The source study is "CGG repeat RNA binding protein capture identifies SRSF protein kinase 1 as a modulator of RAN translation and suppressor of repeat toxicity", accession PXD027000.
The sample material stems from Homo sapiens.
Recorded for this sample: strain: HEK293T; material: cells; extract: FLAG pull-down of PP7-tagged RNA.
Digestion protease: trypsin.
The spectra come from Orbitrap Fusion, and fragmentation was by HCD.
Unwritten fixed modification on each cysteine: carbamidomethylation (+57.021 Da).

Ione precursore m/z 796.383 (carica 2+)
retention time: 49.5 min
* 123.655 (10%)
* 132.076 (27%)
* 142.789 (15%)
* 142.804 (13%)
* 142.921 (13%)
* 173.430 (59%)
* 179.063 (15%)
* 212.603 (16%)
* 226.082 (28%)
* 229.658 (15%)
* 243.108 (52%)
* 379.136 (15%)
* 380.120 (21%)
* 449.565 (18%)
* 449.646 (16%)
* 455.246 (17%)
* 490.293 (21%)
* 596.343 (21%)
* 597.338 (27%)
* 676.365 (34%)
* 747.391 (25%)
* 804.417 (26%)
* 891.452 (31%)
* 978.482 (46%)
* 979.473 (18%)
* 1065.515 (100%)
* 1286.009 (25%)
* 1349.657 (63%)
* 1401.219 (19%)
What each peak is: 490.293 (y5), 676.365 (y7 +GE), 747.391 (y8 +A), 804.417 (y9 +G), 891.452 (y10 +S), 978.482 (y11 +S), 1065.515 (y12 +S), 1349.657 (y16), 243.108 (b2 +NQ), 226.082 (b2-NH3)
Candidates: {"NQGGGLSSSGAGEGQGPK(+4)": "90%"}
Modified residues: a SILAC label on K18; Backbone bonds with an ion: 8 of 17